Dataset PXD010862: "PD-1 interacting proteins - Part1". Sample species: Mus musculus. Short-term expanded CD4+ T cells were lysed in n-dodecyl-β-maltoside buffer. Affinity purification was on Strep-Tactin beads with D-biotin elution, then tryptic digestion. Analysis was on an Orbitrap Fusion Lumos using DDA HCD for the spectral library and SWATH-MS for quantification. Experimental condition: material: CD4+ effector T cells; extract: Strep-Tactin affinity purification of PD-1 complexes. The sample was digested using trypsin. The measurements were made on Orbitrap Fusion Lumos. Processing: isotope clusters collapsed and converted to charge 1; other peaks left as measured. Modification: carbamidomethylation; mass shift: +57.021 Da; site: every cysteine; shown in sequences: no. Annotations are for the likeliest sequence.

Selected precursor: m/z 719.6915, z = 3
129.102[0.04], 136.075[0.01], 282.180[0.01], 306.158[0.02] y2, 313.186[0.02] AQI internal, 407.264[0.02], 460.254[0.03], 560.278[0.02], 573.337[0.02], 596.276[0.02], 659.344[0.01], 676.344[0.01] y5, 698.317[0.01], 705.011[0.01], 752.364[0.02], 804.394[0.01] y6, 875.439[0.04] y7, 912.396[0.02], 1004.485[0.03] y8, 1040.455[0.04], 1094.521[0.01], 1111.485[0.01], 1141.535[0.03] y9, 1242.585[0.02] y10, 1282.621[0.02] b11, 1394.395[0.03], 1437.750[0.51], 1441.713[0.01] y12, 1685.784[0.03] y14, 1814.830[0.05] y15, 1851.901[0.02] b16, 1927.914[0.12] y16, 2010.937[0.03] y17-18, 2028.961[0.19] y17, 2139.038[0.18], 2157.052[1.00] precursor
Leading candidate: KTLEDEAKTHEAQIQEMR - 99%
PTMs: none; Formula: C89H149N27O33S; Monoisotopic mass: 2156.0532 Da; Error: -0.2 ppm; Intensity explained: 61%; Precursor neutral mass: 2156.053 Da; Order not fixed by the main ion series: D5-E6, A7-K8, I14-E16, M17-R18